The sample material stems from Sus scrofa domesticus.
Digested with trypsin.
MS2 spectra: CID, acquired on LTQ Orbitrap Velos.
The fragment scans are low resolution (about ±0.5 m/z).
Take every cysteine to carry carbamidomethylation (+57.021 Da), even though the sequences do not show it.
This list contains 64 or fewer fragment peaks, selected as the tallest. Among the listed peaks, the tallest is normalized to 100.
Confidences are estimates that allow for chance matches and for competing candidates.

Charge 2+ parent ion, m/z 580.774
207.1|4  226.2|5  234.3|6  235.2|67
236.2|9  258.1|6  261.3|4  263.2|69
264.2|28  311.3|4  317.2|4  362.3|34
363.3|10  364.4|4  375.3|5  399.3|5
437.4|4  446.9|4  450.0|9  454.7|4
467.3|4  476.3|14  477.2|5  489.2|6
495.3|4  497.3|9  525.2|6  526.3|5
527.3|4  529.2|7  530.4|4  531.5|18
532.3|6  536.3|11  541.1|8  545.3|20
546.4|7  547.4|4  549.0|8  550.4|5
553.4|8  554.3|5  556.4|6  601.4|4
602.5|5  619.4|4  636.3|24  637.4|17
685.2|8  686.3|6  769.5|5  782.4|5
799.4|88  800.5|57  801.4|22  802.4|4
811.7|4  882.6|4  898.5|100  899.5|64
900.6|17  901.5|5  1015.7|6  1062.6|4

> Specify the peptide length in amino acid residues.
9 residues long.

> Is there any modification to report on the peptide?
Negative.

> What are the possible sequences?
VYVYCTNNK
Match confidence: very high, 99%

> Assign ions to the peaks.
261.3 (y2) | 375.3 (y3) | 476.3 (y4) | 636.3 (y5) | 799.4 (y6) | 898.5 (y7) | 450.0 (y7++) | 531.5 (y8++) | 263.2 (b2) | 362.3 (b3) | 525.2 (b4) | 619.4 (y5-NH3) | 782.4 (y6-NH3) | 235.2 (a2) | 363.3 (b3 isotope) | 477.2 (y4 isotope) | 800.5 (y6 isotope) | 899.5 (y7 isotope)

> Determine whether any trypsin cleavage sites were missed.
No.

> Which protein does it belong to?
Beta-defensin (DEFB123, A0A8D0SQ22), residues 42 to 50.